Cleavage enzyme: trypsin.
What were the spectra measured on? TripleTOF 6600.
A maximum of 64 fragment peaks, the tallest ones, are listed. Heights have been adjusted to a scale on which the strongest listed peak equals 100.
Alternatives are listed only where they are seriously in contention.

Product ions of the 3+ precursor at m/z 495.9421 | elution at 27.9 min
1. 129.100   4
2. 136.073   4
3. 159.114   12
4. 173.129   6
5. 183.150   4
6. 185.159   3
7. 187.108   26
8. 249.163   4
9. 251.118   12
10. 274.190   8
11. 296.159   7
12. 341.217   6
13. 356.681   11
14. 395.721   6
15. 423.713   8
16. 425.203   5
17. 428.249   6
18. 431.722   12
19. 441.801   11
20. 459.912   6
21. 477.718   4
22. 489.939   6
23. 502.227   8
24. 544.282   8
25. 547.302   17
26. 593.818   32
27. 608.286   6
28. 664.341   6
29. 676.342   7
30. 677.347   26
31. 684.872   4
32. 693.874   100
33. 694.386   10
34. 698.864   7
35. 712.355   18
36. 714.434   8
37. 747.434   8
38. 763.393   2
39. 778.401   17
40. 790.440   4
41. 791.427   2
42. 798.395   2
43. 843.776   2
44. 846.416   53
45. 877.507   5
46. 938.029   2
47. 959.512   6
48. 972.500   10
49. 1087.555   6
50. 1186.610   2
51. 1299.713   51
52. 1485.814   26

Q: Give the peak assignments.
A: 159.114 = a2 | 187.108 = b2 | 341.217 = internal LVQ | 423.713 = y7++ | 428.249 = internal SLVQ | 489.939 = precursor-H2O+++ | 544.282 = y9++ | 593.818 = y10++ | 684.872 = y12-H2O++ | 693.874 = y12++ | 846.416 = y7 | 1087.555 = y9 | 1299.713 = y11 | 1485.814 = precursor

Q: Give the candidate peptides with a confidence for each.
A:
* VSLVQIPGKEEMR: 99%

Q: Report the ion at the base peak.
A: Assignment for m/z 693.874: y12++, i.e. the last 12 residues (SLVQIPGKEEMR), charge 2+.